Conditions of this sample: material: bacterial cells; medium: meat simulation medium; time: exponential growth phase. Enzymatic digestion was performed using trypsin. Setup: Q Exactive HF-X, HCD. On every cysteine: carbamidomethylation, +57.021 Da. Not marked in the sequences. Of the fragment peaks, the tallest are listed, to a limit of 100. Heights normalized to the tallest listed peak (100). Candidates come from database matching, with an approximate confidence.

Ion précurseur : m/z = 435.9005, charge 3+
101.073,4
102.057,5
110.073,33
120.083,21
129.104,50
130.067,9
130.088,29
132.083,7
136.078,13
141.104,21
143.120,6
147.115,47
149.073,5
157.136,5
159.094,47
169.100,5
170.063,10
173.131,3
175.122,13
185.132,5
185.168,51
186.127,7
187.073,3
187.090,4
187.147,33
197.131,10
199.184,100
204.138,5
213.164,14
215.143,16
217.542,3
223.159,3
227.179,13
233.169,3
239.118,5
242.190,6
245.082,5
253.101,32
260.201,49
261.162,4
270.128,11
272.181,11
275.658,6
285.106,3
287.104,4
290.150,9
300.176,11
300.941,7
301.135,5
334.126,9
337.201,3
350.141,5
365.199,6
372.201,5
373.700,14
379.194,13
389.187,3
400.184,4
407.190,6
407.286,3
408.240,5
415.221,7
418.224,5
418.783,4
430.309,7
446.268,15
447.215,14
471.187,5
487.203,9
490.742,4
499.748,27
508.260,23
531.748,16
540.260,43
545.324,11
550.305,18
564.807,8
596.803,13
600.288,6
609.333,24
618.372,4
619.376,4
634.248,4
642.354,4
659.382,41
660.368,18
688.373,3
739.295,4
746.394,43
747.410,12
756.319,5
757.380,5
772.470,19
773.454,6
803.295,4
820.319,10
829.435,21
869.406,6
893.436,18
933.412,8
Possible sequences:
1. IIWM[Oxidation]HYGELK - 99%
PTMs: oxidation on M4
Formula: C62H92N14O15S
Monoisotopic mass: 1304.6587 Da
Mass error: +16.0 ppm
Cleavages seen: 8 of 9
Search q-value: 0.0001
Precursor neutral mass: 1304.680 Da
Fragment assignments: 102.06 (immonium E), 110.07 (immonium H), 129.10 (y1-H2O), 130.09 (y1-NH3), 136.08 (immonium Y), 147.12 (y1), 159.09 (immonium W), 199.18 (a2), 227.18 (b2), 242.19 (y2-H2O), 260.20 (y2), 350.14 (int. YGE), 373.70 (y6²⁺), 415.22 (y7-CH4SO²⁺), 446.27 (y4), 447.22 (y7²⁺), 471.19 (int. WM[Oxidation]H), 487.20 (int. HYGE), 508.26 (y8-CH4SO²⁺), 531.75 (y8-NH3²⁺), 540.26 (y8²⁺), 564.81 (y9-CH4SO²⁺), 596.80 (y9²⁺), 609.33 (y5), 746.39 (y6), 829.44 (y7-CH4SO), 893.44 (y7)